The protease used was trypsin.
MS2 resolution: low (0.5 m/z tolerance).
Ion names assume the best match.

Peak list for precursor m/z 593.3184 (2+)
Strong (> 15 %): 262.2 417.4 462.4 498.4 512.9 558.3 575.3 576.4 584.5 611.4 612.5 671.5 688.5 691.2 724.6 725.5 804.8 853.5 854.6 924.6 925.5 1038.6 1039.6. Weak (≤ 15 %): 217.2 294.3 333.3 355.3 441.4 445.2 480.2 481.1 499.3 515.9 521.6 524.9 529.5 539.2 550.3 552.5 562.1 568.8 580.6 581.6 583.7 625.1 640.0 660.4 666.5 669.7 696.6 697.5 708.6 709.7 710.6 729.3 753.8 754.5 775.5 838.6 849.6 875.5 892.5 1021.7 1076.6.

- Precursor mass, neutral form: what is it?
  1184.622 Da, found by subtracting 1.00728 from the m/z and multiplying the difference by 2.

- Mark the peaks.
  924.6 [y8]; 724.6 [y6]; 584.5 [parent-H2O++]; 498.4 [y4]; 925.5 [y8 M+1]; 853.5 [y7]; 611.4 [y5]; 575.3 [b5]; 262.2 [b2]; 725.5 [y6 M+1]; 854.6 [y7 M+1]; 671.5 [b6-NH3]; 688.5 [b6]; 462.4 [b4]; 1038.6 [y9]; 612.5 [y5 M+1]; 558.3 [b5-NH3]; 499.3 [y4 M+1]; 445.2 [b4-NH3]; 333.3 [b3]; 875.5 [b8-NH3]; 892.5 [b8]; 441.4 [y3]; 294.3 [y2]; 660.4 [a6]

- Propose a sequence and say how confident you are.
  1. FNAELLGFFK | confident, 99%

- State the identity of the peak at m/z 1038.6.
  The peak at m/z 1038.6 is assigned to y9, which represents the last 9 residues (NAELLGFFK), charge 1+.

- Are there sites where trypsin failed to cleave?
  It has none.

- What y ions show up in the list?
  y2, y3, y4, y5, y6, y7, y8 and y9.